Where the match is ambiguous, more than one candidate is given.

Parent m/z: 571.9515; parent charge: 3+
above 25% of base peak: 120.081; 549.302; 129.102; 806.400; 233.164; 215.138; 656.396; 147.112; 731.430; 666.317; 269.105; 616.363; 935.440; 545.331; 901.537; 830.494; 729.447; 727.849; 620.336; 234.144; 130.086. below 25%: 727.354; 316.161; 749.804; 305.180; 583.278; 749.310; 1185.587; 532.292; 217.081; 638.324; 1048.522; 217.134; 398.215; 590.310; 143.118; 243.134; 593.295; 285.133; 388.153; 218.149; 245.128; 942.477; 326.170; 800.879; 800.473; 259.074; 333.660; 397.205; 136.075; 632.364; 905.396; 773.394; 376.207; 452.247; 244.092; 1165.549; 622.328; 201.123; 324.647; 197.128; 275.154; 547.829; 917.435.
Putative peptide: LFHMHLEGEAPFASK
Reliability: 99%
Alternatives: none in contention
Molecular formula: C79H116N20O21S
Calculated mass: 1712.8345 Da
Mass error: -1.0 ppm
Cleavages seen: 13 of 14
From protein: Acetyl-CoA hydrolase (A0A7M7QU47)
Location: 96-110
Precursor neutral mass: 1712.833 Da
Peak annotations:
- imm(F), 120.08
- y1-H2O+, 129.10
- y1-NH3+, 130.09
- y1+, 147.11
- LE-CO internal, 215.14
- PF-CO internal, 217.13
- a2+, 233.16
- y2+, 234.14
- LE internal, 243.13
- PF internal, 245.13
- HM internal, 269.11
- y5++, 275.15
- FH internal, 285.13
- y3+, 305.18
- b5++, 333.66
- b3+, 398.22
- y4+, 452.25
- y5+, 549.30
- b10++, 583.28
- y11++, 593.30
- y6+, 620.34
- a5+, 638.32
- b5+, 666.32
- y13++, 727.35
- y13++ isotope, 727.85
- y14++, 800.88
- y8+, 806.40
- y9-H2O+, 917.44
- y9+, 935.44
- y10+, 1048.52
- b10+, 1165.55
- y11+, 1185.59

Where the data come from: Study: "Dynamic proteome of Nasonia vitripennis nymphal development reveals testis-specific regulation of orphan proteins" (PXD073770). This sample is of Nasonia vitripennis origin. The proteins had been digested by trypsin. Mass spectrometer: Q Exactive HF.